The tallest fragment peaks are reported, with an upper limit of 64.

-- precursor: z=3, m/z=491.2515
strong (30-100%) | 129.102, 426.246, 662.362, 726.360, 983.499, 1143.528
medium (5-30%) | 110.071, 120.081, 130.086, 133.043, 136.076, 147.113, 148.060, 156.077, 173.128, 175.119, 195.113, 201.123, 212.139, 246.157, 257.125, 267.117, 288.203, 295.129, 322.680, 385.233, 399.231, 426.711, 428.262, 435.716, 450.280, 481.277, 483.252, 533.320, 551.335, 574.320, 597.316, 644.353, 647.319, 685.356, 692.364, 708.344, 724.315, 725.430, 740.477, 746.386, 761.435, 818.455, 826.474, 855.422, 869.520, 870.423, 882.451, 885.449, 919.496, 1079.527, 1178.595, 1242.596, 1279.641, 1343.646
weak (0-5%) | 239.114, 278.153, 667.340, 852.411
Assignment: KTVC(cam)TGVEM(ox)FRK, very strong
Modified residues: carbamidomethylation on C4 and oxidation on M9 | Explained intensity: 58% | Bond coverage: 10 of 11 | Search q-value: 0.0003 | Neutral mass: 1470.733 Da | Order not fixed by the main ion series: F10-R11
Peak assignments:
  120.081 imm F
  129.102 y1-H2O
  130.086 y1-NH3
  133.043 imm C(cam)
  147.113 y1
  212.139 b2-H2O
  450.280 y3
  483.252 y8-H2O^2
  533.320 y4-CH4SO
  597.316 y4
  647.319 b6
  662.362 y5-CH4SO
  708.344 y5-H2O
  726.360 y5
  746.386 b7
  761.435 y6-CH4SO
  818.455 y7-CH4SO
  882.451 y7
  919.496 y8-CH4SO
  983.499 y8
  1079.527 y9-CH4SO
  1143.528 y9
  1178.595 y10-CH4SO
  1242.596 y10
  1279.641 y11-CH4SO
  1343.646 y11

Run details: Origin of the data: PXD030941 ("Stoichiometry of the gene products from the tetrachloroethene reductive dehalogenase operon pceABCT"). The enzyme used for digestion was trypsin. Mass spectrometer used: Orbitrap Exploris 480.